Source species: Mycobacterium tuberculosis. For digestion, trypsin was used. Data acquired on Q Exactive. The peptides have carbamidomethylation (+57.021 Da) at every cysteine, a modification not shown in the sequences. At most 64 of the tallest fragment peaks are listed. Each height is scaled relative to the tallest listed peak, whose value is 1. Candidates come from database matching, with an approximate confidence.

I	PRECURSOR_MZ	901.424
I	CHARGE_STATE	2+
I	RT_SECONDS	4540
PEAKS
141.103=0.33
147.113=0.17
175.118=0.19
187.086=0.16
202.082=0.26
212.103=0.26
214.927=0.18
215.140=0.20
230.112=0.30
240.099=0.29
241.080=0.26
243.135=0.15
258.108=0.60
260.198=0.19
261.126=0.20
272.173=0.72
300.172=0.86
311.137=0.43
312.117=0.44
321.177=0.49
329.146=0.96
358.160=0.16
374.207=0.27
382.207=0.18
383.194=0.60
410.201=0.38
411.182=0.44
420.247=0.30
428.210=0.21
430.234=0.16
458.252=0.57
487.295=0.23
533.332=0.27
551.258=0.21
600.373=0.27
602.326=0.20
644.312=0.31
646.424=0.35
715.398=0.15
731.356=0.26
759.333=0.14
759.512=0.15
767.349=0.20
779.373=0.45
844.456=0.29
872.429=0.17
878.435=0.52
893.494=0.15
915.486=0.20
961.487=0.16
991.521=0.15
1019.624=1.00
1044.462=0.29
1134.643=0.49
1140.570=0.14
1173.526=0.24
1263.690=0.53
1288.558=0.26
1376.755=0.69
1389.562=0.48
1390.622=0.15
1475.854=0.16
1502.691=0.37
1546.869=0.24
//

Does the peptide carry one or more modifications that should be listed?
Modifications to report: none.

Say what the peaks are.
- 175.118: y1
- 272.173: y2
- 458.252: y3
- 644.312: y5
- 759.333: y6
- 872.429: y7
- 1044.462: y9
- 1173.526: y10
- 1288.558: y11
- 1502.691: y13
- 300.172: b2
- 428.210: y7-NH3++

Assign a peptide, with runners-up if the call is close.
  LWLTDEGDIDADWPR, 0.99

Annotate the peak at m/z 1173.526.
For m/z 1173.526, the assignment is y10: the last 10 residues (EGDIDADWPR), charge 1+.

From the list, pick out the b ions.
b2.

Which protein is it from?
Fatty acid synthase (fas, A0ABD4PYJ0), residues 2050 to 2064; number of other genes with the same peptide: 1.